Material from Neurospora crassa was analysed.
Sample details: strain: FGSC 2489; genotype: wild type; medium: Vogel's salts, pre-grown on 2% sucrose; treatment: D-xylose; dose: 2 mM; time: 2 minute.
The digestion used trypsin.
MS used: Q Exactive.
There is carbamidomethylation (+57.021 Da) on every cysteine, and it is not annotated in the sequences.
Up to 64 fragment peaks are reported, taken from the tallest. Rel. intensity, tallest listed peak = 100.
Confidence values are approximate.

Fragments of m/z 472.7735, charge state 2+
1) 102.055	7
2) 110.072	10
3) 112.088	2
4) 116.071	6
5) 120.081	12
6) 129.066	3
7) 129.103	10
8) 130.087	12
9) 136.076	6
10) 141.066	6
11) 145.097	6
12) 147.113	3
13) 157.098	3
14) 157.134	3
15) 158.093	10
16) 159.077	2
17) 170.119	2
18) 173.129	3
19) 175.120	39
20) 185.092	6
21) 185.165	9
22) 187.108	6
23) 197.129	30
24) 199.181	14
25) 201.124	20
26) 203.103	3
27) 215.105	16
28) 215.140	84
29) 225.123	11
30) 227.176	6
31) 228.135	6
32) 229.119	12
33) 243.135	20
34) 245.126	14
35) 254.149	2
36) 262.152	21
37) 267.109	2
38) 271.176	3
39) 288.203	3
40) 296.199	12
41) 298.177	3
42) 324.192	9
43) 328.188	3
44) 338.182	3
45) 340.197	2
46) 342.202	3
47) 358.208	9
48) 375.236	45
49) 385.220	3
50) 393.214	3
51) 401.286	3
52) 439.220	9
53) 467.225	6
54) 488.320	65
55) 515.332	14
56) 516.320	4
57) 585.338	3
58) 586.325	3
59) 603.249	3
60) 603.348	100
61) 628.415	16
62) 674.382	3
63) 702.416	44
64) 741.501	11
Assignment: ELVDILSR
Est. probability: 0.99
Other possibilities: none found
Mods: none | Mass error: -1.5 ppm | Explained intensity: 71% | Bond coverage: 6 of 7 | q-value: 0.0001 | From protein: Protein transport protein sec31 (sec31, Q873A1) | Location: 1156-1163 | Observed mass: 943.532 Da
Assigned peaks: 175.120 [y1]; 262.152 [y2]; 375.236 [y3]; 488.320 [y4]; 603.348 [y5]; 702.416 [y6]; 243.135 [b2]; 342.202 [b3]; 158.093 [y1-NH3]; 245.126 [y2-NH3]; 358.208 [y3-NH3]; 585.338 [y5-H2O]; 586.325 [y5-NH3]; 225.123 [b2-H2O]; 324.192 [b3-H2O]; 439.220 [b4-H2O]; 102.055 [a1]; 215.140 [a2]; 173.129 [internal LS-CO]; 187.108 [internal VD-CO]; 199.181 [internal IL-CO]; 201.124 [internal LS]; 215.105 [internal VD]; 227.176 [internal IL]; 229.119 [internal DI]; 328.188 [internal LVD]; 112.088 [Imm-R-NH3]